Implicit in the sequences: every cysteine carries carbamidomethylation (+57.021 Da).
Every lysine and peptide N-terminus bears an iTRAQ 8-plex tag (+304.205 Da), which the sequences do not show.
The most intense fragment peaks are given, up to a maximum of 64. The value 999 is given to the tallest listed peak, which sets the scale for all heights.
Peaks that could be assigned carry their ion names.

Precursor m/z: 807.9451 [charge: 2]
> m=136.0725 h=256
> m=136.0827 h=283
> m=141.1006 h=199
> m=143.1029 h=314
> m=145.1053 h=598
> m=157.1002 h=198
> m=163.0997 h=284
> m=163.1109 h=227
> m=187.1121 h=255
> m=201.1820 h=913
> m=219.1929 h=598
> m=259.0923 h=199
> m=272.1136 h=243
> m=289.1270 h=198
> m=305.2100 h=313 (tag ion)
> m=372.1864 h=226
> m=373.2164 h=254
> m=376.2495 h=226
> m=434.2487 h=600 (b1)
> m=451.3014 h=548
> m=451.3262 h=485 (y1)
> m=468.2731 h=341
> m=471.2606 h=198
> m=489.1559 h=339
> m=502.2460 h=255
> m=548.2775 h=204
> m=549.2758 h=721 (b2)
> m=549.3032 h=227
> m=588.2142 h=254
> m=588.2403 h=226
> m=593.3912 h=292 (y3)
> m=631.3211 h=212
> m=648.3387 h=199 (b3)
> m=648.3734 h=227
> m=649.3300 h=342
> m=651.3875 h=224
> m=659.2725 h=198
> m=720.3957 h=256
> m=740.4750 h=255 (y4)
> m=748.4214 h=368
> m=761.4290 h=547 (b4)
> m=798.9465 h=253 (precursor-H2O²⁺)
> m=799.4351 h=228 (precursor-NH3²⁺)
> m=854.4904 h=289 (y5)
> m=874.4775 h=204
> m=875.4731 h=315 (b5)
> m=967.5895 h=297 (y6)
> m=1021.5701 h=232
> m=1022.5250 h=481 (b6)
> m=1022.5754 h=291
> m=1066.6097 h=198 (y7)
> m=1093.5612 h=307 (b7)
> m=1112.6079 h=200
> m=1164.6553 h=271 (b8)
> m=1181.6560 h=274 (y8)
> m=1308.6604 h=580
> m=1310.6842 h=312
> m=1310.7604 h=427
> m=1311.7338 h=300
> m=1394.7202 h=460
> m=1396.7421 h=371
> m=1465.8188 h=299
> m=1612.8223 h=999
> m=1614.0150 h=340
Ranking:
1. EDVLNFAAK | near certain
Mods: only the fixed ones | Calculated monoisotopic mass: 1613.9238 Da | Precursor mass error: -29.8 ppm | Share of listed intensity explained: 30% | Bond coverage: 8 of 8 | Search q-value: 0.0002 | Observed mass: 1613.876 Da | Order not fixed by the main ion series: none

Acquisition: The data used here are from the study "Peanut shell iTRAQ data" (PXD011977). Source species: Arachis hypogaea. Cleavage enzyme: trypsin. Source instrument: TripleTOF 5600.